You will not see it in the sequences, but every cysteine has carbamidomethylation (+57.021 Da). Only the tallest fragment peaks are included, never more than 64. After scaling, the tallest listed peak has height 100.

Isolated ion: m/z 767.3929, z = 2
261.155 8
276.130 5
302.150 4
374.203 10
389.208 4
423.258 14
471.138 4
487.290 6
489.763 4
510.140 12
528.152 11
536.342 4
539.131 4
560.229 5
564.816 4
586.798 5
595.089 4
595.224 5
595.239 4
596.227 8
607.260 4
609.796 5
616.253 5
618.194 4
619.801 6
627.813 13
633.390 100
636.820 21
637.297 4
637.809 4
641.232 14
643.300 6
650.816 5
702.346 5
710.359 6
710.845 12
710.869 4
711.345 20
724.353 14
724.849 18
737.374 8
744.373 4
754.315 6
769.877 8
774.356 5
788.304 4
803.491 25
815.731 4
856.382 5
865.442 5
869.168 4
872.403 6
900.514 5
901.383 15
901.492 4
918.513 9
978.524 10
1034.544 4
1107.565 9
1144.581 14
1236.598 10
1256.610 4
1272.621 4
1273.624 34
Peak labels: y3 at 423.26, y4 at 536.34, y5 at 633.39, y7 at 803.49, y8 at 918.51, y11 at 1273.62, y12++ at 710.85, b2 at 261.16, b5 at 616.25, b7 at 788.30, b8 at 901.38, y8-H2O at 900.51, y8-NH3 at 901.49, y10-H2O at 1144.58, y11-NH3 at 1256.61, y12-NH3++ at 702.35, internal PLY at 374.20, y12++ isotope at 711.35
Assignment: LFQ(-17.03)EDDGIPLYLK
Chance of being right: 70%
Measured neutral mass: 1532.771 Da

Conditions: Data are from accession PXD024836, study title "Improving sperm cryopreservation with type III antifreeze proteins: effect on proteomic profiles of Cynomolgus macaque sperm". Recorded for this sample: organism: Macaca fascicularis; material: sperm. Cleavage enzyme: trypsin. Analysis was carried out on timsTOF Pro.